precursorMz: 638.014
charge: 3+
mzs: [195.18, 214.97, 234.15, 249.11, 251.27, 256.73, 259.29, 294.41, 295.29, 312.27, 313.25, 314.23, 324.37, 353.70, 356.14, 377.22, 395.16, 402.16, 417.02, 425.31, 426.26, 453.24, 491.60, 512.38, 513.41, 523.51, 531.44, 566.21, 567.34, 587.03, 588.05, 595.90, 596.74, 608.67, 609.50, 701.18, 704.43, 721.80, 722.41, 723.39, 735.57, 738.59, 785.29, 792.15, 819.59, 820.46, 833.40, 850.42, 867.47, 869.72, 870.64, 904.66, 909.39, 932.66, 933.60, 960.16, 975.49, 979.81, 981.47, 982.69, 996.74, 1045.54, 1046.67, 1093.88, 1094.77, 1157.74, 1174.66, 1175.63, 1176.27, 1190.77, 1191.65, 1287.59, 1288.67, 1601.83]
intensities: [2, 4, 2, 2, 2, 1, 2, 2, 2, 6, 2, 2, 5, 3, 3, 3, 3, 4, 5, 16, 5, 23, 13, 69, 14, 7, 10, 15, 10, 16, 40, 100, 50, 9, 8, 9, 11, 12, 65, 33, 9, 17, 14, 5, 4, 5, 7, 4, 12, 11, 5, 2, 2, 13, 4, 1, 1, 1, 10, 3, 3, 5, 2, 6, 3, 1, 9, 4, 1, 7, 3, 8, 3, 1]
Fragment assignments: 312.27 y2 +HR, 425.31 y3 +I, 512.38 y4 +S, 738.59 y6 +II, 867.47 y7 +E, 996.74 y8 +E, 1190.77 y10 +PP, 595.90 y10++, 785.29 y13++ +HQI, 722.41 b6, 819.59 b7 +P, 1045.54 b9 +PE, 523.51 b9++, 1174.66 b10 +E, 588.05 b10++, 1287.59 b11 +I, 701.18 b12++ +I, 869.72 b15++ +SIH, 587.03 y10-H2O++, 704.43 b6-H2O, 735.57 b13-H2O++, 792.15 b14-H2O++, 453.24 a4, 426.26 y3 13C, 513.41 y4 13C, 723.39 b6 13C, 1046.67 b9 13C, 1175.63 b10 13C, 1191.65 y10 13C, 1288.67 b11 13C
First choice: TIEHQIPPEEIISIHR
Confidence: 0.99
Matched intensity: 68%
Bonds covered: 11 of 15
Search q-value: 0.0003
Observed mass: 1911.020 Da

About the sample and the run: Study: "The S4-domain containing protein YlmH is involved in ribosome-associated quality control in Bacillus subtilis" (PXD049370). This sample is of Bacillus subtilis subsp. subtilis str. 168 origin. The sample: strain: 168; material: cells; medium: LB; extract: anti-FLAG affinity pull-down, in-gel tryptic digest. The proteins underwent trypsin digestion. Spectrometer: Q Exactive Plus. MS2 resolution: low (0.5 m/z tolerance).